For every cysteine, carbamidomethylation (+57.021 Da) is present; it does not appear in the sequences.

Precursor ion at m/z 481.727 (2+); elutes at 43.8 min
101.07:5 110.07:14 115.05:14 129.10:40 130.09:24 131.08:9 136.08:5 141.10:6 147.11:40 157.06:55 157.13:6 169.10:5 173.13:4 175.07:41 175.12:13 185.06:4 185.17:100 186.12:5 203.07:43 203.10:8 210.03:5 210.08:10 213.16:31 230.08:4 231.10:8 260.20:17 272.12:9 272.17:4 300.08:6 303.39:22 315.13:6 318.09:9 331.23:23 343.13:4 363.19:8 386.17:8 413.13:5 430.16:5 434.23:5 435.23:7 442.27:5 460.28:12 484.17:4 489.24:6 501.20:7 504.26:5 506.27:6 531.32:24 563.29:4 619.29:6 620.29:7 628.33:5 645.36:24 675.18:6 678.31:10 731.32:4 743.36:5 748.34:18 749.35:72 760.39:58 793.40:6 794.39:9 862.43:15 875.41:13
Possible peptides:
* SDDNAEALK (high, 99%)
Formula: C38H63N11O18
Protein match: Adenylate kinase 2 (Ak2, Q9U915)
Residues: 179-187
Neutral mass: 961.439 Da
Annotation: 129.10 is y1-H2O | 130.09 is y1-NH3 | 147.11 is y1 | 175.07 is a2 | 185.06 is b2-H2O | 203.07 is b2 | 260.20 is y2 | 272.12 is internal AEA | 300.08 is b3-H2O | 315.13 is internal NAE | 318.09 is b3 | 331.23 is y3 | 386.17 is internal NAEA | 430.16 is internal DNAE | 442.27 is y4-H2O | 460.28 is y4 | 531.32 is y5 | 628.33 is y6-NH3 | 645.36 is y6 | 743.36 is y7-NH3 | 760.39 is y7 | 875.41 is y8

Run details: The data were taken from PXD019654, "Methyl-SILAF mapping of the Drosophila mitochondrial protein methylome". Taxonomy: Drosophila melanogaster. The digesting enzyme was trypsin. The peptide ions were fragmented by HCD.